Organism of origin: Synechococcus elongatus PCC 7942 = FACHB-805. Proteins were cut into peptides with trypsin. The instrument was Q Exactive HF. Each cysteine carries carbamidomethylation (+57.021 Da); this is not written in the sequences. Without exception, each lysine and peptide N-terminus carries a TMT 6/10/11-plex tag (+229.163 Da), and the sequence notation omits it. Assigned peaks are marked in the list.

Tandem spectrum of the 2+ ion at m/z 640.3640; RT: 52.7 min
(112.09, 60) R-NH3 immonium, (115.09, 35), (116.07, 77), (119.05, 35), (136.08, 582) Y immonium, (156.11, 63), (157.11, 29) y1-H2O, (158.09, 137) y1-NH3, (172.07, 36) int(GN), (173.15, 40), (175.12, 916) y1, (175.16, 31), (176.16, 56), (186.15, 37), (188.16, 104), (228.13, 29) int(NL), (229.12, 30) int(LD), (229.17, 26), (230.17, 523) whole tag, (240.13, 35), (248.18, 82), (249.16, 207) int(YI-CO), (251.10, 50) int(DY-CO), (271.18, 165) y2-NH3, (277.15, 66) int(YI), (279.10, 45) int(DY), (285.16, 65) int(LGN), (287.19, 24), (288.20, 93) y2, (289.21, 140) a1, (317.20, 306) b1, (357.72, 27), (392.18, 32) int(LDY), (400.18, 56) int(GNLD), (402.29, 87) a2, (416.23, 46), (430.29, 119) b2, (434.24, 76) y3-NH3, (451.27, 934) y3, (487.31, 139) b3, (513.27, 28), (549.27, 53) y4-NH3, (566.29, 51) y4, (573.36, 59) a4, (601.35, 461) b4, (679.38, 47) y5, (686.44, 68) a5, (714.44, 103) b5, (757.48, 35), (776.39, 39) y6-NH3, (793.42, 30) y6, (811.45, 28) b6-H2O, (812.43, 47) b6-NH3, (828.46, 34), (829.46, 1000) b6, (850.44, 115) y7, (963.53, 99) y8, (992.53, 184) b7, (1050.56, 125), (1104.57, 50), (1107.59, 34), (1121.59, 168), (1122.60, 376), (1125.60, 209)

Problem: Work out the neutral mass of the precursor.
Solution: The value is 1278.713 Da, the product of (m/z − 1.00728) and 2.

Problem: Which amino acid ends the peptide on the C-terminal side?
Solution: R (arginine).

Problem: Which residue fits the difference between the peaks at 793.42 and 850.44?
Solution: It works out to 57.02, which fits glycine (G) (residue mass 57.02).

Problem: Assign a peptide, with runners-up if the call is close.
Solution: SLGNLDYIR, firm

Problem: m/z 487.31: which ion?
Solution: Peak m/z 487.31 -> b3: the first 3 residues (SLG), charge 1+.

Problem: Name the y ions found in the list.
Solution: y1, y2, y3, y4, y5, y6, y7 and y8.

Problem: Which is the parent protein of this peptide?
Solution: Uncharacterized protein (Synpcc7942_0843, Q31PZ5), residues 37 to 45.